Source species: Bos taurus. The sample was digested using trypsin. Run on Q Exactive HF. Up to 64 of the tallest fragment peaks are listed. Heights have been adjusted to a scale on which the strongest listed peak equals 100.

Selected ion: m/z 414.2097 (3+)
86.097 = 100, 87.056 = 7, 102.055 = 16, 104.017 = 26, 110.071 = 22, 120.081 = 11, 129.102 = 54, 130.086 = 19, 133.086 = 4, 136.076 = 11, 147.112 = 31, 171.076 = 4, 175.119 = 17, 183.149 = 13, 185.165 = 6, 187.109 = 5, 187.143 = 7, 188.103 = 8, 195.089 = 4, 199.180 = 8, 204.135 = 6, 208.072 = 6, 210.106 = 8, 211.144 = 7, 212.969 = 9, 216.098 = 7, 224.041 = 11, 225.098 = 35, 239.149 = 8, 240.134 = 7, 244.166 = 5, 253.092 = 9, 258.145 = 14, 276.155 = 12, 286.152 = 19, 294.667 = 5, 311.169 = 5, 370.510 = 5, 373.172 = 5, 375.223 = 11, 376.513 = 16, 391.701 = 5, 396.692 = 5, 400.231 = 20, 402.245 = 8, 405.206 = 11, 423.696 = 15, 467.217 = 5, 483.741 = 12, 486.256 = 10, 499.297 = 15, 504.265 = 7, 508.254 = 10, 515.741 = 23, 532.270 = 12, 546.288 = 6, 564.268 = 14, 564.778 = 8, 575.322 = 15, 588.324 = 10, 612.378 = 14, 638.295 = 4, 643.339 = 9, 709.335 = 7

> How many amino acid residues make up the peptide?
11 residues in total.

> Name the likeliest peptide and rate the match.
LPPSHATWM[+15.9949]GK [0.99]

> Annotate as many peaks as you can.
147.11 y1; 204.14 y2; 638.30 y5; 709.34 y6; 423.70 y7²⁺; 467.22 y8²⁺; 515.74 y9²⁺; 564.27 y10²⁺; 376.51 y10³⁺; 211.14 b2; 129.10 y1-H2O; 130.09 y1-NH3; 187.11 y2-NH3; 391.70 y7-CH4SO²⁺; 483.74 y9-CH4SO²⁺; 532.27 y10-CH4SO²⁺; 183.15 a2; 86.10 imm L/I; 110.07 imm H